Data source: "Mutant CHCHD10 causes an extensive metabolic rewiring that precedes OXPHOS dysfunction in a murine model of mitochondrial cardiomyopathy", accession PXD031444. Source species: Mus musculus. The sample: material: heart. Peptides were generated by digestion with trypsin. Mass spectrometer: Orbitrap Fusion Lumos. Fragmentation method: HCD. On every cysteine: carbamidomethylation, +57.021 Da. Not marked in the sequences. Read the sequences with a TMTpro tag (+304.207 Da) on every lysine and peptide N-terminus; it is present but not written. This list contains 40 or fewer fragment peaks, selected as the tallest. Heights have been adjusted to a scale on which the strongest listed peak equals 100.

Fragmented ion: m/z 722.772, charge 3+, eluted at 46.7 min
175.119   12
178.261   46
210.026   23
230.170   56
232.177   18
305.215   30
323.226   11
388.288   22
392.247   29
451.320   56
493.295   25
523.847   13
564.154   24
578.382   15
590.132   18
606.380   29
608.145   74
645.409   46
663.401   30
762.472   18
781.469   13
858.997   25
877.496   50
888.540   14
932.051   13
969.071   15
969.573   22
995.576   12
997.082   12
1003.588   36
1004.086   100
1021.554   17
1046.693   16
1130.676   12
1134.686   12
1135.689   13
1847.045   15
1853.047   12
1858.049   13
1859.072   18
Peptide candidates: {"STIGVDGSVYKK": "99%"}
Elemental formula: C79[13C]21H167N17[15N]6O28
Calculated mass: 2165.2878 Da
Explained intensity: 36%
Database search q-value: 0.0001
From protein: Hexokinase-2 (Hk2, O08528)
Organism: Mus musculus
Precursor neutral mass: 2165.294 Da
Order taken from the database: G7-S8, Y10-K11
Annotated peaks:
305.215: intact tag
392.247: b1
451.320: y1
493.295: b2
523.847: y3++
578.382: a3
606.380: b3
645.409: y6++
663.401: b4
762.472: b5
877.496: b6
1021.554: b8
1046.693: y3